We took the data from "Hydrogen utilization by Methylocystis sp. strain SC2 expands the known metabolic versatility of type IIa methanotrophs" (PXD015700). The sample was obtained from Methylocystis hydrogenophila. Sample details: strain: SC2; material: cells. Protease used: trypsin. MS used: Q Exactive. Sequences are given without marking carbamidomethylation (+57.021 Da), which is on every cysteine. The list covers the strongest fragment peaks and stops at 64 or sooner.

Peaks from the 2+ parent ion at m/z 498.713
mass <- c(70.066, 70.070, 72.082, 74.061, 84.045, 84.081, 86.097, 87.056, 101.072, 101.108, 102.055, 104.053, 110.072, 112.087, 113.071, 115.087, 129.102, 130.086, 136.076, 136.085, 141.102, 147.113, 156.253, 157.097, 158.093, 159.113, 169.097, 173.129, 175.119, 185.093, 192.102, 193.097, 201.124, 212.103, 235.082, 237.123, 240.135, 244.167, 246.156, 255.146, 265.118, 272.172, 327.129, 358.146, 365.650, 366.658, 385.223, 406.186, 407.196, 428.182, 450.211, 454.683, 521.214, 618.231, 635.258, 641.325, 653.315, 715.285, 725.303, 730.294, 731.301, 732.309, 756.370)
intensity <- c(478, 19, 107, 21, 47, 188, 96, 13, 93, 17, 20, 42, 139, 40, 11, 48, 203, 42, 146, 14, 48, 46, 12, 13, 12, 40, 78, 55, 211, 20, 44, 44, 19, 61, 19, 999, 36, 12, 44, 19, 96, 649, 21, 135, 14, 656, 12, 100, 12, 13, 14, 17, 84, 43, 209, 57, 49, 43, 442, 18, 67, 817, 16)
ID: TYPNDCAR
Match confidence: 99%
Theoretical neutral mass: 995.4131 Da
Bonds covered: 6 of 7
Protein: Kazal domain-containing protein (EHO51_10900, A0A3G8M5F4)
Residues: 89-96
Residues whose order the peaks leave open: T1-Y2
Peak identities: 237.12 a(2), 732.31 y(6), 366.66 y(6) 2+, 70.07 P immonium, 175.12 y(1), 635.26 y(5), 136.08 Y immonium, 358.15 y(6)-NH3 2+, 406.19 y(3), 265.12 b(2), 521.21 y(4), 212.10 internal PN, 246.16 y(2), 618.23 y(5)-NH3, 715.29 y(6)-NH3, 112.09 R-NH3 immonium, 327.13 internal PND, 74.06 a(1), 87.06 N immonium, 158.09 y(1)-NH3